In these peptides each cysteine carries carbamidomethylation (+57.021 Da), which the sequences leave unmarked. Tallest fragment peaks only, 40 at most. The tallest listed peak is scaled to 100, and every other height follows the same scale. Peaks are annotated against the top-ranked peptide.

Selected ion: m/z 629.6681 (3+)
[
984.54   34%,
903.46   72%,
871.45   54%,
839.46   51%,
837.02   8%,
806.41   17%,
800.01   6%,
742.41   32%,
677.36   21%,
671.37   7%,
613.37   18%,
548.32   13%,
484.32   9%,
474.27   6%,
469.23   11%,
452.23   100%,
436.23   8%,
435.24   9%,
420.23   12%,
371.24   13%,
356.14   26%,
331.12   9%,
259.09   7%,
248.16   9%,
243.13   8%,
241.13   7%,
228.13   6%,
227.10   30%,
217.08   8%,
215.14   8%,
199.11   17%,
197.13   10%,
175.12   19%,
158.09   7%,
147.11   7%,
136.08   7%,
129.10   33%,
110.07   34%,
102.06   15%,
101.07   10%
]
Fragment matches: y1 +R at 175.12, y3 +LM(ox) at 435.24, y4 +I at 548.32, y5 +E at 677.36, y6 +E at 806.41, y7 +P at 903.46, y7(2+) at 452.23, b6 at 671.37, b7 +A at 742.41, b8 +E at 871.45, b8(2+) at 436.23, b9 +I at 984.54, y1-17 at 158.09, y3-64 at 371.24, y4-64 at 484.32, y5-64 at 613.37, y7-64 at 839.46, y7-64(2+) at 420.23, internal PE-28 at 199.11, internal EI-28 at 215.14, internal SE at 217.08, internal PE at 227.10, internal NL at 228.13, internal EI at 243.13, internal EE at 259.09, internal SEN at 331.12, internal PEE at 356.14, internal EIPE at 469.23, imm(E) at 102.06
Possible peptides:
1) VKSENLAEIPEEILM(ox)R: secure
Chemical formula: C81H139N21O28S | Calculated monoisotopic mass: 1885.9819 Da | Share of listed intensity explained: 82% | Source protein: BMA-UNC-87, isoform b (Bma-unc-87, A0A5S6PJF5) | Measured neutral mass: 1885.982 Da

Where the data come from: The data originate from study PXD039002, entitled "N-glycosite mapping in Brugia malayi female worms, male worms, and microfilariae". This sample is of Brugia malayi origin. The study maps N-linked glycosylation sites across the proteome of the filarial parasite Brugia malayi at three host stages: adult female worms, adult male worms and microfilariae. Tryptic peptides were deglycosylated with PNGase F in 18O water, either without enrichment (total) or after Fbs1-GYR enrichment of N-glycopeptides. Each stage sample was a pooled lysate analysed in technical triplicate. Sample details: material: whole worms; time: adult male; treatment: PNGase F deglycosylation in 18O water; extract: total tryptic peptides (no enrichment). Digestion protease: trypsin. Source instrument: Q Exactive.